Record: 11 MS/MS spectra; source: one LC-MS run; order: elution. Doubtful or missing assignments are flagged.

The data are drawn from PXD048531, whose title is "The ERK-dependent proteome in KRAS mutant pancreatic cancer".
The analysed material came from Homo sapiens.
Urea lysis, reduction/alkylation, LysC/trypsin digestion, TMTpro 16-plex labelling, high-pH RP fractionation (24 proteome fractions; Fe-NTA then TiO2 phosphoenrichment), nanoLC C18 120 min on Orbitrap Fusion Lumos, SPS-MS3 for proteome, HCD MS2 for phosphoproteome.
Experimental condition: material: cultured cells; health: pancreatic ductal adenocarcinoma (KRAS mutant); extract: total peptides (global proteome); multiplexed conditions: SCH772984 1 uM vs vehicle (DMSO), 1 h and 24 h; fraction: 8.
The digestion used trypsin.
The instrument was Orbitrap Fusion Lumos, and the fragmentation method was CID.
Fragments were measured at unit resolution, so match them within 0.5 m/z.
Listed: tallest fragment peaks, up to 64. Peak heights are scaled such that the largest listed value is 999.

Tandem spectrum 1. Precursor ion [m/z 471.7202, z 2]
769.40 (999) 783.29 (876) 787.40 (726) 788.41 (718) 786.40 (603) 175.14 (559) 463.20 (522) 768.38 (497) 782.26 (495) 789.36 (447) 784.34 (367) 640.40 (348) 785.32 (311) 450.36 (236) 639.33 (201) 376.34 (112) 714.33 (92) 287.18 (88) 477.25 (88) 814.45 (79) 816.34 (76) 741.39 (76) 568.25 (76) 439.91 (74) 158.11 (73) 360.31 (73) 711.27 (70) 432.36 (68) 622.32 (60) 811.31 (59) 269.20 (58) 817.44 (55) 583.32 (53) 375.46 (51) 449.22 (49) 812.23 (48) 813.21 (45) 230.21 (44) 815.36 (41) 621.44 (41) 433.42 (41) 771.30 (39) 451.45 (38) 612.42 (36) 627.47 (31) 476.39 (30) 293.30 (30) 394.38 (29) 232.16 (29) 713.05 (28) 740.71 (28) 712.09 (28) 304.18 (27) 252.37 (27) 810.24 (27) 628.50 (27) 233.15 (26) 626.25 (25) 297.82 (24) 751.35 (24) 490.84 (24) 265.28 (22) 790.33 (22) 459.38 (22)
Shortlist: no reliable match
Neutral mass: 941.426 Da

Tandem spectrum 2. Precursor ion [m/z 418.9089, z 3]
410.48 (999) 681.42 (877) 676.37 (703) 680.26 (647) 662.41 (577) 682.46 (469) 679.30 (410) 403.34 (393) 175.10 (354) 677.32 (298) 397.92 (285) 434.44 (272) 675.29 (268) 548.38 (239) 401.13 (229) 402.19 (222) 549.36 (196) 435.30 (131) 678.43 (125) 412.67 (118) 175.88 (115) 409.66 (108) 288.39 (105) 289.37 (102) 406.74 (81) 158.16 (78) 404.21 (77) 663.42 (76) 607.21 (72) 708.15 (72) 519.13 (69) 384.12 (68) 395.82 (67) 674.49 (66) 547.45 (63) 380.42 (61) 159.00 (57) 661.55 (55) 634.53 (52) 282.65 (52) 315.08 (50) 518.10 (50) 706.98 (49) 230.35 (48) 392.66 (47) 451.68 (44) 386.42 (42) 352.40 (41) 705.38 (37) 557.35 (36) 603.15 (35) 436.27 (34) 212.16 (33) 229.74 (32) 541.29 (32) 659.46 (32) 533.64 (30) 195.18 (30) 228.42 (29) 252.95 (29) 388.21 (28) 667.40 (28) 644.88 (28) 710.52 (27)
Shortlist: not identified
Neutral mass: 1253.705 Da

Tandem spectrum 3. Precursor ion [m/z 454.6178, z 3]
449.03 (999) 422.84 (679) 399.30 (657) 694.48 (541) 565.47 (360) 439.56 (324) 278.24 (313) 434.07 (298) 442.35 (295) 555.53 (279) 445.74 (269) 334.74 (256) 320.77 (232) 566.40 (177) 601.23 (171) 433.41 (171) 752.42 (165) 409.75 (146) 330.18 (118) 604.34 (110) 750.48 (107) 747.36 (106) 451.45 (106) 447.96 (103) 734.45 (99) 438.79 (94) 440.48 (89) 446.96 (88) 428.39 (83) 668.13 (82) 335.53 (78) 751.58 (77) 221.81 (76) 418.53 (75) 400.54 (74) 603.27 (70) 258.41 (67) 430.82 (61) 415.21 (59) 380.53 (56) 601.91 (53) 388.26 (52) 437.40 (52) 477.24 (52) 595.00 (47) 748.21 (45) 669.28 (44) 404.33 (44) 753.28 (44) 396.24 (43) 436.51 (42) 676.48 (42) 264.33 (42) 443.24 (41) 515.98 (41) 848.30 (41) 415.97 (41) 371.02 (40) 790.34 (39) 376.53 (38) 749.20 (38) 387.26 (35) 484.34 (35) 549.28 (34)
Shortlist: unassigned
Neutral mass: 1360.832 Da

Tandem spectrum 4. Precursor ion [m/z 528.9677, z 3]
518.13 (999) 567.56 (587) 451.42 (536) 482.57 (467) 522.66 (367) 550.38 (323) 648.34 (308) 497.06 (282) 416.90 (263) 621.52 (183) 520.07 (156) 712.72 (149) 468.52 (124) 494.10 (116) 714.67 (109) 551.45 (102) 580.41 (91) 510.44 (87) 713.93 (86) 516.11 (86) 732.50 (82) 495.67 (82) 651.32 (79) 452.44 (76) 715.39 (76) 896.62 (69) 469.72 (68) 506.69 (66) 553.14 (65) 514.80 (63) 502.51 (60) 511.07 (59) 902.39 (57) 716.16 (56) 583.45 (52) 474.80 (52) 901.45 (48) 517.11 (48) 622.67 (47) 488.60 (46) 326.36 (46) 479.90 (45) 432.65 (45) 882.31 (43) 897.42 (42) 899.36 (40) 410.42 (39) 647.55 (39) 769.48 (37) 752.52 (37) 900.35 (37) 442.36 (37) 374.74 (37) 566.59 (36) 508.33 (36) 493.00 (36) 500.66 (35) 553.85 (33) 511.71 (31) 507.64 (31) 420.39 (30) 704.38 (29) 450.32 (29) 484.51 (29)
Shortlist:
  [Acetyl]-SNPGGRRNGPVK[TMTpro]	0.35
  [TMTpro]-HFGGEMAVK[TMTpro] picked at isotope +1	0.20
More than one sequence is compatible with the scan.
Neutral mass: 1583.881 Da
Peak identities (top candidate):
518.13 (999) [b10++] 567.56 (587) [b11++] 451.42 (536) [y1] 482.57 (467) [n/a] 522.66 (367) [n/a] 550.38 (323) [y2] 648.34 (308) [n/a] 497.06 (282) [n/a] 416.90 (263) [n/a] 621.52 (183) [n/a] 520.07 (156) [n/a] 712.72 (149) [n/a] 468.52 (124) [n/a] 494.10 (116) [n/a] 714.67 (109) [n/a] 551.45 (102) [y2 isotope] 580.41 (91) [n/a] 510.44 (87) [n/a] 713.93 (86) [n/a] 516.11 (86) [n/a] 732.50 (82) [n/a] 495.67 (82) [n/a] 651.32 (79) [n/a] 452.44 (76) [y1 isotope] 715.39 (76) [n/a] 896.62 (69) [n/a] 469.72 (68) [n/a] 506.69 (66) [n/a] 553.14 (65) [n/a] 514.80 (63) [n/a] 502.51 (60) [n/a] 511.07 (59) [n/a] 902.39 (57) [n/a] 716.16 (56) [n/a] 583.45 (52) [n/a] 474.80 (52) [n/a] 901.45 (48) [n/a] 517.11 (48) [n/a] 622.67 (47) [n/a] 488.60 (46) [n/a] 326.36 (46) [n/a] 479.90 (45) [n/a] 432.65 (45) [n/a] 882.31 (43) [n/a] 897.42 (42) [n/a] 899.36 (40) [n/a] 410.42 (39) [n/a] 647.55 (39) [y3] 769.48 (37) [n/a] 752.52 (37) [n/a] 900.35 (37) [n/a] 442.36 (37) [n/a] 374.74 (37) [n/a] 566.59 (36) [n/a] 508.33 (36) [n/a] 493.00 (36) [n/a] 500.66 (35) [n/a] 553.85 (33) [n/a] 511.71 (31) [n/a] 507.64 (31) [n/a] 420.39 (30) [n/a] 704.38 (29) [y4] 450.32 (29) [n/a] 484.51 (29) [n/a]

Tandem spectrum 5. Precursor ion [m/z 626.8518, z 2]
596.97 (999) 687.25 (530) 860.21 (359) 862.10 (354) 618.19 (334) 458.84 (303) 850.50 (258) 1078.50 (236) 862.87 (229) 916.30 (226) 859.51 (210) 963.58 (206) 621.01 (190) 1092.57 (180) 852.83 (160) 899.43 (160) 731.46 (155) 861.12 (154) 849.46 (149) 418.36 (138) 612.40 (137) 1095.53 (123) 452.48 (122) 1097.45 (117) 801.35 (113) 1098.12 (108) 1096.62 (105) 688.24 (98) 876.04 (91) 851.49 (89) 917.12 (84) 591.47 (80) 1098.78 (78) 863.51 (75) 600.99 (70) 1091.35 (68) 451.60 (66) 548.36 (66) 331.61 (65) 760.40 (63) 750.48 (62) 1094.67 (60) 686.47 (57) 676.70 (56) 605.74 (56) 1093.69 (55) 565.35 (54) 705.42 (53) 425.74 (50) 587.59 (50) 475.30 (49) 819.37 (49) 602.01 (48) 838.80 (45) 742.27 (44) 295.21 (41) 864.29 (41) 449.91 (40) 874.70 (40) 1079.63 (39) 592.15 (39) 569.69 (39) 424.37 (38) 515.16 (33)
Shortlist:
  [TMTpro]-FLANVNDR	0.80
Neutral mass: 1251.689 Da
Peak identities:
596.97 (999) [n/a] 687.25 (530) [n/a] 860.21 (359) [n/a] 862.10 (354) [n/a] 618.19 (334) [prec-H2O++] 458.84 (303) [n/a] 850.50 (258) [n/a] 1078.50 (236) [b7] 862.87 (229) [n/a] 916.30 (226) [n/a] 859.51 (210) [n/a] 963.58 (206) [b6] 621.01 (190) [n/a] 1092.57 (180) [n/a] 852.83 (160) [n/a] 899.43 (160) [n/a] 731.46 (155) [n/a] 861.12 (154) [n/a] 849.46 (149) [b5] 418.36 (138) [n/a] 612.40 (137) [n/a] 1095.53 (123) [n/a] 452.48 (122) [n/a] 1097.45 (117) [n/a] 801.35 (113) [y7] 1098.12 (108) [n/a] 1096.62 (105) [n/a] 688.24 (98) [n/a] 876.04 (91) [n/a] 851.49 (89) [n/a] 917.12 (84) [n/a] 591.47 (80) [n/a] 1098.78 (78) [n/a] 863.51 (75) [n/a] 600.99 (70) [n/a] 1091.35 (68) [n/a] 451.60 (66) [n/a] 548.36 (66) [n/a] 331.61 (65) [n/a] 760.40 (63) [n/a] 750.48 (62) [b4] 1094.67 (60) [n/a] 686.47 (57) [n/a] 676.70 (56) [n/a] 605.74 (56) [n/a] 1093.69 (55) [n/a] 565.35 (54) [b2] 705.42 (53) [n/a] 425.74 (50) [n/a] 587.59 (50) [n/a] 475.30 (49) [n/a] 819.37 (49) [n/a] 602.01 (48) [n/a] 838.80 (45) [n/a] 742.27 (44) [n/a] 295.21 (41) [n/a] 864.29 (41) [n/a] 449.91 (40) [n/a] 874.70 (40) [n/a] 1079.63 (39) [b7 isotope] 592.15 (39) [n/a] 569.69 (39) [n/a] 424.37 (38) [a1] 515.16 (33) [n/a]

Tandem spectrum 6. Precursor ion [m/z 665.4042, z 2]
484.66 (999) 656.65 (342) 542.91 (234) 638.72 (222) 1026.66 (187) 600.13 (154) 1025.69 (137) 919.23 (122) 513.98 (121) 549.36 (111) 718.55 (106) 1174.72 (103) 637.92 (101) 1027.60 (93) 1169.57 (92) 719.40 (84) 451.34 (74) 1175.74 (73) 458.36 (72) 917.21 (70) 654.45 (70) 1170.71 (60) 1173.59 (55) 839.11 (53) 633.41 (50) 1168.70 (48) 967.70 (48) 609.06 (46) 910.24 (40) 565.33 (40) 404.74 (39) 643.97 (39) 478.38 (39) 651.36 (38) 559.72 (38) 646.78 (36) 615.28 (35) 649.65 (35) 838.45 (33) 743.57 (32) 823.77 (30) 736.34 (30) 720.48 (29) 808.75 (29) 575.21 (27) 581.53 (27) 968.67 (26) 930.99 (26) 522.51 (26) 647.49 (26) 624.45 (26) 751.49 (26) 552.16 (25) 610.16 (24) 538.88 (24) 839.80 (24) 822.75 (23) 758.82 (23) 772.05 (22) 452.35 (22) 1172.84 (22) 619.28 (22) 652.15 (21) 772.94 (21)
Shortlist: no reliable match
Neutral mass: 1328.794 Da

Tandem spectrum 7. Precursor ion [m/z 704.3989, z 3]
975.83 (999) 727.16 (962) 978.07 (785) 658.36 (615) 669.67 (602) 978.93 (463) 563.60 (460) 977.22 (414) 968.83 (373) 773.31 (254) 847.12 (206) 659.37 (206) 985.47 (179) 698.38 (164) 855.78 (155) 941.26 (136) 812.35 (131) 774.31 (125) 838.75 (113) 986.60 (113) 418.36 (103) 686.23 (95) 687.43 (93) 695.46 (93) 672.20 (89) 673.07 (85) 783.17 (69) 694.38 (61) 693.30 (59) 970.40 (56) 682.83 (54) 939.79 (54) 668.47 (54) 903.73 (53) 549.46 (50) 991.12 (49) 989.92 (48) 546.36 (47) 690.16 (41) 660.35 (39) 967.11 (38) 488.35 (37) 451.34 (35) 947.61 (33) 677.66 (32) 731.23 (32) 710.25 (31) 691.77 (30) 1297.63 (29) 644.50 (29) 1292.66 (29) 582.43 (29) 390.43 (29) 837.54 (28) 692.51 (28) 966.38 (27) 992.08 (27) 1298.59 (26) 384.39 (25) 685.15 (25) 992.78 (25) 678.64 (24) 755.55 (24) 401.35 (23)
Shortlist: no confident match
Neutral mass: 2110.175 Da

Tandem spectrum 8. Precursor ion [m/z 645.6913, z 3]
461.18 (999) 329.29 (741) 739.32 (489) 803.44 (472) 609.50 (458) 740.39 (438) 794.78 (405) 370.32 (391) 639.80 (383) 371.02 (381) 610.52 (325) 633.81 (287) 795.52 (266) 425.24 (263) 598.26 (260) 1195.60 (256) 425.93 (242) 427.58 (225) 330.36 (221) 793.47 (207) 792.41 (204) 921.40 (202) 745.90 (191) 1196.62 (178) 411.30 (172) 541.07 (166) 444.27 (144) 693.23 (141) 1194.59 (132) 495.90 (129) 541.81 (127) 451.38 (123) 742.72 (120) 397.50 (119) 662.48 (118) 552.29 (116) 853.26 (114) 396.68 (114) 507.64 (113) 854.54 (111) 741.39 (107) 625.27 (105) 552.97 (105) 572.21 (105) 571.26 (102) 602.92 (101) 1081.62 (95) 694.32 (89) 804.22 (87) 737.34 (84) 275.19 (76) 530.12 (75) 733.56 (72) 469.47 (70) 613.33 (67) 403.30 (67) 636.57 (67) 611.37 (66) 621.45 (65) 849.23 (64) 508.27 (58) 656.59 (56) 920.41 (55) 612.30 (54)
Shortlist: unassigned
Neutral mass: 1934.052 Da

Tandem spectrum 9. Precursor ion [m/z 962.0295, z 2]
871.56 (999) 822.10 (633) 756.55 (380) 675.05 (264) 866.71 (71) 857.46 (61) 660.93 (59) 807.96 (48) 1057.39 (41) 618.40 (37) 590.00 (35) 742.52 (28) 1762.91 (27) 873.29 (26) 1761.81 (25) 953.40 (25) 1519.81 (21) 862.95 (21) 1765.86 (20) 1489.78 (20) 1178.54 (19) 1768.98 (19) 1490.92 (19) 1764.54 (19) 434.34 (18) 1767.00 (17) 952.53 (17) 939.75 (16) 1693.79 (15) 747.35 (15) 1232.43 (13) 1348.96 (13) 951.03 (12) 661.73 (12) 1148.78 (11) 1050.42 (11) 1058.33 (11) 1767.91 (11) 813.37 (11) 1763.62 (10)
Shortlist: no peptide assigned
Neutral mass: 1922.044 Da

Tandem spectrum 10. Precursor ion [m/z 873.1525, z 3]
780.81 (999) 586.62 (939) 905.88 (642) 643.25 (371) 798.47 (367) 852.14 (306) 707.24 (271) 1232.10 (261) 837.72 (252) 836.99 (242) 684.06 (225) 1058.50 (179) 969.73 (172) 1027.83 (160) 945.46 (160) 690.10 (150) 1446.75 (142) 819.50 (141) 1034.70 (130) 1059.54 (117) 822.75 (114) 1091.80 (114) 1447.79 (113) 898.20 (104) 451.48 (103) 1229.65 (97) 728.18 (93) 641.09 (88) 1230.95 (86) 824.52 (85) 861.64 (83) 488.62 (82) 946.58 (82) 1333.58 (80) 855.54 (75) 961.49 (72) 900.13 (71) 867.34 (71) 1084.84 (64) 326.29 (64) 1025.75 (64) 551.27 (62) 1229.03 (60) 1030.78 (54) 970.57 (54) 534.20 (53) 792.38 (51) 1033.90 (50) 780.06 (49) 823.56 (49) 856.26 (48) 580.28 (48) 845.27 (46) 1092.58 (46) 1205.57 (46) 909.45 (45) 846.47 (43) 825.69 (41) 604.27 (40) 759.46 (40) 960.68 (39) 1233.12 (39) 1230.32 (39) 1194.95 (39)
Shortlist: no reliable match
Neutral mass: 2616.436 Da

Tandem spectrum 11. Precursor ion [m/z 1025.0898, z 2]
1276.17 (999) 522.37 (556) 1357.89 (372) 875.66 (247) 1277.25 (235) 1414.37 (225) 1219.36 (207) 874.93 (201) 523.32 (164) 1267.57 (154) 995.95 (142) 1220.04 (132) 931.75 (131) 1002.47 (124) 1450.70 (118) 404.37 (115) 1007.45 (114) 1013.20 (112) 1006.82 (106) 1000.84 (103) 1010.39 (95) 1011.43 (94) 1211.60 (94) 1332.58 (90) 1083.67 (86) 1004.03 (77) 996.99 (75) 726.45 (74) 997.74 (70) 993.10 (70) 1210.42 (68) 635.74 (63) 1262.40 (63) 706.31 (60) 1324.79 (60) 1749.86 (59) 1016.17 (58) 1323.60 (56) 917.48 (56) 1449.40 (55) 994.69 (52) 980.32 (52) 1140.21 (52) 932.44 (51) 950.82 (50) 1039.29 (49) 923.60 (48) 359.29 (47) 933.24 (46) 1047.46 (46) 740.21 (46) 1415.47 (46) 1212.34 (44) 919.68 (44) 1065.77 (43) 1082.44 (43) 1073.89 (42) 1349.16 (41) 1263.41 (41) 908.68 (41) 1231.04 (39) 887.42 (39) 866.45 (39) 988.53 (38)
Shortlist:
  [TMTpro]-SINSILDYISTSK[TMTpro]	0.55
Neutral mass: 2048.165 Da
Peak identities:
1276.17 (999) [n/a] 522.37 (556) [n/a] 1357.89 (372) [n/a] 875.66 (247) [n/a] 1277.25 (235) [n/a] 1414.37 (225) [n/a] 1219.36 (207) [n/a] 874.93 (201) [n/a] 523.32 (164) [n/a] 1267.57 (154) [n/a] 995.95 (142) [n/a] 1220.04 (132) [n/a] 931.75 (131) [n/a] 1002.47 (124) [y6] 1450.70 (118) [n/a] 404.37 (115) [n/a] 1007.45 (114) [n/a] 1013.20 (112) [n/a] 1006.82 (106) [n/a] 1000.84 (103) [n/a] 1010.39 (95) [n/a] 1011.43 (94) [n/a] 1211.60 (94) [n/a] 1332.58 (90) [n/a] 1083.67 (86) [n/a] 1004.03 (77) [n/a] 996.99 (75) [n/a] 726.45 (74) [y4] 997.74 (70) [n/a] 993.10 (70) [n/a] 1210.42 (68) [n/a] 635.74 (63) [n/a] 1262.40 (63) [n/a] 706.31 (60) [b4] 1324.79 (60) [n/a] 1749.86 (59) [n/a] 1016.17 (58) [prec-H2O++] 1323.60 (56) [b9] 917.48 (56) [n/a] 1449.40 (55) [n/a] 994.69 (52) [n/a] 980.32 (52) [n/a] 1140.21 (52) [n/a] 932.44 (51) [b6] 950.82 (50) [n/a] 1039.29 (49) [n/a] 923.60 (48) [n/a] 359.29 (47) [n/a] 933.24 (46) [n/a] 1047.46 (46) [b7] 740.21 (46) [n/a] 1415.47 (46) [n/a] 1212.34 (44) [n/a] 919.68 (44) [n/a] 1065.77 (43) [n/a] 1082.44 (43) [n/a] 1073.89 (42) [n/a] 1349.16 (41) [n/a] 1263.41 (41) [n/a] 908.68 (41) [n/a] 1231.04 (39) [n/a] 887.42 (39) [n/a] 866.45 (39) [n/a] 988.53 (38) [n/a]